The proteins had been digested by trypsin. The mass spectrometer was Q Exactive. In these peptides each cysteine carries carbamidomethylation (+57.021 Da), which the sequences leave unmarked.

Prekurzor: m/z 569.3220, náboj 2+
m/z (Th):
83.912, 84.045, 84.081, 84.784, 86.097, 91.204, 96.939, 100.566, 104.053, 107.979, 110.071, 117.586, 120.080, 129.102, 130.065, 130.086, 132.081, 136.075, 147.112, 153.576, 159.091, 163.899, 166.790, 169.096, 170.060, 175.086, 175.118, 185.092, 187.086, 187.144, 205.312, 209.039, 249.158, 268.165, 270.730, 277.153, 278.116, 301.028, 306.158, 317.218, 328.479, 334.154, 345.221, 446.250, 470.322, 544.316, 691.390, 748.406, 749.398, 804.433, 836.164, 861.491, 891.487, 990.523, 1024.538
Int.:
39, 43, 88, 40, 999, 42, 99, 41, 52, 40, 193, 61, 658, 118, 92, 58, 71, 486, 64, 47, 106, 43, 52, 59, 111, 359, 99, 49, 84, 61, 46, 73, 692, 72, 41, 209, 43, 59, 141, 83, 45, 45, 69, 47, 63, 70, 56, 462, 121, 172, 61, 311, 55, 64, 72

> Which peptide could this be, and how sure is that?
IYIGFNVVGR
Posterior probability: 99%

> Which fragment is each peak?
86.097 L/I immonium | 120.080 F immonium | 136.075 Y immonium | 175.118 y_1 | 249.158 a_2 | 277.153 b_2 | 544.316 y_5 | 691.390 y_6 | 748.406 y_7 | 861.491 y_8